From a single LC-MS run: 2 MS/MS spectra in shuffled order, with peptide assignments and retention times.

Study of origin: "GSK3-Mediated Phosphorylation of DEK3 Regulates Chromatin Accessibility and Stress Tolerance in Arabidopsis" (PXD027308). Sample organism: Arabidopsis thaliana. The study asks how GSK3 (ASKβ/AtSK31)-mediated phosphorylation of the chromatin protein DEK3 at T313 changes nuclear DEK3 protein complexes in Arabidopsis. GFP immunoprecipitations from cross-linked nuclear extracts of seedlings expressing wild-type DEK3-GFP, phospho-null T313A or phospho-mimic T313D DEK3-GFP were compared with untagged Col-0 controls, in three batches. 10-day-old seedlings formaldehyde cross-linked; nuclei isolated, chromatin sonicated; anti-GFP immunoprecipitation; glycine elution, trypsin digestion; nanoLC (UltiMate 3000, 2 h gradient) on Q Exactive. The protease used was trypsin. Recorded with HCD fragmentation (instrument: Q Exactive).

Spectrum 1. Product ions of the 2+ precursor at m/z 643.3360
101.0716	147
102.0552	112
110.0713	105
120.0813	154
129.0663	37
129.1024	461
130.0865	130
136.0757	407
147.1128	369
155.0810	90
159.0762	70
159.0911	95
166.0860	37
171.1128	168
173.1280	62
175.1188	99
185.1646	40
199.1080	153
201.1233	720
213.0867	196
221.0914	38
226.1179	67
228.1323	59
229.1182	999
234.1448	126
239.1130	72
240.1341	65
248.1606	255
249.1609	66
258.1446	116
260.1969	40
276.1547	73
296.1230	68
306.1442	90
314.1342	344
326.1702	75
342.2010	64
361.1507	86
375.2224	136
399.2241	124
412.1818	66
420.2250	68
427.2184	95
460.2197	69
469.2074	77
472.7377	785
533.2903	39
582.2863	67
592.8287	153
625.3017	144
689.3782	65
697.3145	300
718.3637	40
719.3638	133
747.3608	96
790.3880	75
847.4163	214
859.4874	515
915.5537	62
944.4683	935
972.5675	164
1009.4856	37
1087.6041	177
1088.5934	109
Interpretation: DLLPGAGEAVDTK (prob. 99%)
Assignments:
101.0716: int(GA-CO)
102.0552: imm E
129.0663: int(GA)
129.1024: y1-H2O
130.0865: y1-NH3
147.1128: y1
155.0810: int(PG)
171.1128: int(AV)
201.1233: a2
226.1179: int(PGA)
229.1182: b2
248.1606: y2
342.2010: b3
412.1818: int(PGAGE)
472.7377: y10 2+
533.2903: y5
719.3638: y7
790.3880: y8
847.4163: y9
944.4683: y10
tR = 98.3 min

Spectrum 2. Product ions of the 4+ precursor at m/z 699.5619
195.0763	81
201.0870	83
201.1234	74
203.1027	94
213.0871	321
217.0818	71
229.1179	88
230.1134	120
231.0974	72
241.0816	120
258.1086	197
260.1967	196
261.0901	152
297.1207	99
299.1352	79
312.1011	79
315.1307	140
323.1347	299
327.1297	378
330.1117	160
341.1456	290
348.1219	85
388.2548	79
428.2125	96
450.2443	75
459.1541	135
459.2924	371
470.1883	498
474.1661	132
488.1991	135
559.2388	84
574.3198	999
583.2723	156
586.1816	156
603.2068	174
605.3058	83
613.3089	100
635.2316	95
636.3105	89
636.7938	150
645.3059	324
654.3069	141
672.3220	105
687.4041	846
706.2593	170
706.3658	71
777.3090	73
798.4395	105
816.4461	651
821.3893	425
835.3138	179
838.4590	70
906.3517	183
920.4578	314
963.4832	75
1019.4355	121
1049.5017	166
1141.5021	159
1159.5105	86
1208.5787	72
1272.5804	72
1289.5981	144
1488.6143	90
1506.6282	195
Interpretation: ETQELAKDEDM[Oxidation]AEPDNM[Oxidation]EIDAQIK (prob. 99%)
Assignments:
201.0870: int(AE)
201.1234: int(ID-CO)
203.1027: a2
213.0871: b2-H2O
229.1179: int(ID)
230.1134: int(TQ)
231.0974: b2
258.1086: int(QE)
260.1967: y2
315.1307: int(DAQ)
327.1297: int(PDN)
330.1117: int(M[Oxidation]AE-H2O)
341.1456: b3-H2O
348.1219: int(M[Oxidation]AE)
388.2548: y3
428.2125: int(IDAQ)
459.2924: y4
470.1883: b4-H2O
474.1661: int(PDNM[Oxidation])
488.1991: b4
574.3198: y5
583.2723: b5-H2O
603.2068: int(PDNM[Oxidation]E)
613.3089: y11-CH4SO 2+
636.7938: y11-NH3 2+
645.3059: y11 2+
654.3069: b6-H2O
672.3220: b6
687.4041: y6
798.4395: y7-H2O
816.4461: y7
963.4832: y8
1141.5021: b10-H2O
1159.5105: b10
1272.5804: y11-NH3
1289.5981: y11
1488.6143: b13-H2O
1506.6282: b13
tR = 87.8 min